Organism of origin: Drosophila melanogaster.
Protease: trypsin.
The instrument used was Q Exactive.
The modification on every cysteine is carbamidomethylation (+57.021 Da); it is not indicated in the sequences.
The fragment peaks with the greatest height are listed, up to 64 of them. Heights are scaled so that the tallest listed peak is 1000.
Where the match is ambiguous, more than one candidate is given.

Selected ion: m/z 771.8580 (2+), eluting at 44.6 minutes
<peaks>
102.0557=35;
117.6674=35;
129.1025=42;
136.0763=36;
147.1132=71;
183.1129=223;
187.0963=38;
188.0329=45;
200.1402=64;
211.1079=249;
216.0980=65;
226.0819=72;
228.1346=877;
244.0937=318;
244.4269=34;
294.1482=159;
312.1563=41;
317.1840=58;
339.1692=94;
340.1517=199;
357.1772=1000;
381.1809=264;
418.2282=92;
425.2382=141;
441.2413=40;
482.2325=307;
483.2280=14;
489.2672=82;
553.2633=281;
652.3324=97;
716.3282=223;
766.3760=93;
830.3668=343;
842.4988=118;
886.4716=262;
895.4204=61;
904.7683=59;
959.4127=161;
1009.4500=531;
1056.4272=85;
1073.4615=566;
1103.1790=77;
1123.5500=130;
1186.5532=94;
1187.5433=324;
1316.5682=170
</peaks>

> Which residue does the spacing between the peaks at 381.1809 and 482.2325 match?
The gap comes to 101.0516. The residue that fits is threonine (T), residue mass 101.0477.

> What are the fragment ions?
immonium E 102.0557
y1-H2O+ 129.1025
immonium Y 136.0763
y1+ 147.1132
a2+ 200.1402
b2-NH3+ 211.1079
int NE-CO 216.0980
int NE-H2O 226.0819
b2+ 228.1346
int NE 244.0937
y2+ 294.1482
y3-CH4SO+ 317.1840
b3-H2O+ 339.1692
b3-NH3+ 340.1517
b3+ 357.1772
y3+ 381.1809
y4-CH4SO+ 418.2282
y4+ 482.2325
y5-CH4SO+ 489.2672
y5+ 553.2633
y6-CH4SO+ 652.3324
y6+ 716.3282
y7-CH4SO+ 766.3760
y7+ 830.3668
y8-CH4SO+ 895.4204
y8+ 959.4127
y9-NH3+ 1056.4272
y9+ 1073.4615
y10+ 1186.5532

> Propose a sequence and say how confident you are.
{"LNELNENYATSM[Oxidation]K": "near certain, 99%"}